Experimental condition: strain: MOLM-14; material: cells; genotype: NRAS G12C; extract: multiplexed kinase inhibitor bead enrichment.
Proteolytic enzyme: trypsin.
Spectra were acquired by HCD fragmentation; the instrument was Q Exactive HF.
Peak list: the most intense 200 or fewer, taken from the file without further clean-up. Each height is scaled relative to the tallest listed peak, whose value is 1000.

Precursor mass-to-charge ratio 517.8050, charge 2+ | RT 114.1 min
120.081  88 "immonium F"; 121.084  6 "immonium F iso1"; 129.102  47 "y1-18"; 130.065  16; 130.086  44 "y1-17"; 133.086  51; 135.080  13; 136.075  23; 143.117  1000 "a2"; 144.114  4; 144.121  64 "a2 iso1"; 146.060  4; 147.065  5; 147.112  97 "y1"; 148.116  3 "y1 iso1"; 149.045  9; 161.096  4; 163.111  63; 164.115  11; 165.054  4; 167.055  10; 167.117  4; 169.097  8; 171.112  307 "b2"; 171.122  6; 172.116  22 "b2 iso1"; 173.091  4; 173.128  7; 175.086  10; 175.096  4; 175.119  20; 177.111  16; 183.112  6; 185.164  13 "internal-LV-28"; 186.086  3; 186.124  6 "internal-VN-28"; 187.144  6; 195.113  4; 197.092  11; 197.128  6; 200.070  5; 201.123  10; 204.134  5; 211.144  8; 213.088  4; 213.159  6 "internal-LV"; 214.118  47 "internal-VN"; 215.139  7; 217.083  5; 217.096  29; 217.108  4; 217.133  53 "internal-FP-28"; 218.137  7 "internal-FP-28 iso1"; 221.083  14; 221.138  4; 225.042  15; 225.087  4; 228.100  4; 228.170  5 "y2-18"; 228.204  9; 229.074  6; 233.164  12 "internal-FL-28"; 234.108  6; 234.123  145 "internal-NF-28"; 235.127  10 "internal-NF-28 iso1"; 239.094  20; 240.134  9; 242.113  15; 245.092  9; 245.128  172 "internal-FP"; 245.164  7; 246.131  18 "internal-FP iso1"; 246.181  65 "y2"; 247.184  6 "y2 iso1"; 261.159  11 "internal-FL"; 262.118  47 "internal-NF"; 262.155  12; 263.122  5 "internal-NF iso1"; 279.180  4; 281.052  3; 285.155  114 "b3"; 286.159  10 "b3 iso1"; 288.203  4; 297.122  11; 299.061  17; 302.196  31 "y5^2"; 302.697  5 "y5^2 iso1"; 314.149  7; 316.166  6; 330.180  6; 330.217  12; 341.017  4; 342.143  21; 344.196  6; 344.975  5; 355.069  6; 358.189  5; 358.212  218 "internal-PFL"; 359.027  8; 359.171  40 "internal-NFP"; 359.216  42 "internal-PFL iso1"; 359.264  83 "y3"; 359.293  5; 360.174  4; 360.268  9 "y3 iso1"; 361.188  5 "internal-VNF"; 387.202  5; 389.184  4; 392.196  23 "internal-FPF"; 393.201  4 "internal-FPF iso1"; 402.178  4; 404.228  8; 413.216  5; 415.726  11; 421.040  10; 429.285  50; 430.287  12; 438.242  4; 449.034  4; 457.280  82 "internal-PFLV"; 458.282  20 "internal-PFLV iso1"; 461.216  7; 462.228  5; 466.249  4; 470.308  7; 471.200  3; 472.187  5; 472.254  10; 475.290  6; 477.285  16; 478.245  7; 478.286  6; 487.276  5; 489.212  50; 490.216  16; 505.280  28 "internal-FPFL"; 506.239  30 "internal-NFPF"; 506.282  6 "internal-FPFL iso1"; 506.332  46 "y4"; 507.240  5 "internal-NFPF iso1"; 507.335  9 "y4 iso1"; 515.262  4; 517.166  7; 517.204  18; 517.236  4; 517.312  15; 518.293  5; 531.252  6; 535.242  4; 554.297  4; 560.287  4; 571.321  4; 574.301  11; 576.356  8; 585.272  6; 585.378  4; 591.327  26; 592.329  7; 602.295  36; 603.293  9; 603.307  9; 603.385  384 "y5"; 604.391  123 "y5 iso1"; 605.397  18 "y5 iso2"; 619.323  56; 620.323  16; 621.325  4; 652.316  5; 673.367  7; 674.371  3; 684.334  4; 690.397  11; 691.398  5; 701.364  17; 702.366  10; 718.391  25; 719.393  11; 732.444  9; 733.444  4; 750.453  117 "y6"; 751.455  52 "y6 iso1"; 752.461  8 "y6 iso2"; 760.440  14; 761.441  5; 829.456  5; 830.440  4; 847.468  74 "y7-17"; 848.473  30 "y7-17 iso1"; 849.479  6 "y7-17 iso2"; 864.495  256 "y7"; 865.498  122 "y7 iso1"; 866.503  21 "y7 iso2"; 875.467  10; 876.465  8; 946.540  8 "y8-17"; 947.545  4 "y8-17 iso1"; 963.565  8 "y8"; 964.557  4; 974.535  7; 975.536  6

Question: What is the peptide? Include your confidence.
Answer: AVNFPFLVK
Confidence: 0.99

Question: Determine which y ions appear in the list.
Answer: y1, y2, y3, y4, y5, y6, y7 and y8.

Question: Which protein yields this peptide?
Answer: cAMP-dependent protein kinase catalytic subunit alpha (PRKACA, P17612), residues 98 to 106.

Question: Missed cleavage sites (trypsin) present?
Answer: Zero.